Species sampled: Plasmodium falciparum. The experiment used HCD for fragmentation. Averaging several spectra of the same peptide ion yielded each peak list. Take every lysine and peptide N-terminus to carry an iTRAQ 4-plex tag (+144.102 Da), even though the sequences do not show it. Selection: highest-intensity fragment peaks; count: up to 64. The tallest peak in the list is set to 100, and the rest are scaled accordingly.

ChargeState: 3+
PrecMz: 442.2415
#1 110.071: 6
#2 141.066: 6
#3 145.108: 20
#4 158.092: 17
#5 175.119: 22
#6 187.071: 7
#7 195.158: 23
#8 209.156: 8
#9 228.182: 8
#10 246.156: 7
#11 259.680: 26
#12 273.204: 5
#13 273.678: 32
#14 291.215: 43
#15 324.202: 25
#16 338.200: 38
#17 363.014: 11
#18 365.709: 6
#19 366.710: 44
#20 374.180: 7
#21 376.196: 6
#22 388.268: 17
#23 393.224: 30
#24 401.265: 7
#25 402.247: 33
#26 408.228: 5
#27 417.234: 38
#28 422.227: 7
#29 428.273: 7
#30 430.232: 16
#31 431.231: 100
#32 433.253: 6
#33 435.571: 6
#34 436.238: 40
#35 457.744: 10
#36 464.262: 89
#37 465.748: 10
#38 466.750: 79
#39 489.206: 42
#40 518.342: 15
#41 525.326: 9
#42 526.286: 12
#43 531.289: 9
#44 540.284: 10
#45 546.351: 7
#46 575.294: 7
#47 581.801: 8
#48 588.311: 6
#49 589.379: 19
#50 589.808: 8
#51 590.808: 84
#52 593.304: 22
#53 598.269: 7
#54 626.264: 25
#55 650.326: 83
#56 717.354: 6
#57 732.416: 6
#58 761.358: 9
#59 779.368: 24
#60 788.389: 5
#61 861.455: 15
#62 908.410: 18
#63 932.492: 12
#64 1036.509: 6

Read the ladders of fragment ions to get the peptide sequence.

Since the precursor at m/z 442.2415 has charge 3+, its neutral mass is 1323.703 Da.

y series | from C-terminus | start H2O + H+ (19.018):
y1 175.119: +156.101 = R
y2 246.156: +71.037 = A
y3 393.224: +147.068 = F
y4 464.262: +71.038 = A
y5 593.304: +129.042 = E
y6 650.326: +57.022 = G
y7 779.368: +129.042 = E
y8 908.410: +129.042 = E
From: last y ion; to: whole peptide (MH+); difference: 416.30 = K(+144.10) with the terminal +144.10

Start at 1.007 (a proton) and follow the b series from the N-terminus:
b2 546.351: +545.344 = perhaps E + K(+144.10), after taking off the terminal +144.10 (order unknown)
b ion 732.416: +186.065 = perhaps W, or A + D, or E + G (order unknown)
b ion 861.455: +129.039 = E
b ion 932.492: +71.037 = A
From the final b ion to the full peptide (MH+, water subtracted): 374.21 = an unassigned stretch

Spectrum assigned to KEEGEAFAR (calc. 1323.703 Da).

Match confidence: high
Assigned peaks: 145.108 whole tag; 158.092 y1-NH3; 175.119 y1; 187.071 EG internal; 209.156 b1++; 246.156 y2; 273.678 b2++; 338.200 b3++; 366.710 b4++; 376.196 y3-NH3; 393.224 y3; 422.227 b5-H2O++; 431.231 b5++; 436.238 parent-H2O+++; 457.744 b6-H2O++; 464.262 y4; 466.750 b6++; 540.284 b7++; 546.351 b2; 575.294 y5-H2O; 593.304 y5; 650.326 y6; 732.416 b4; 761.358 y7-H2O; 779.368 y7; 861.455 b5; 908.410 y8; 932.492 b6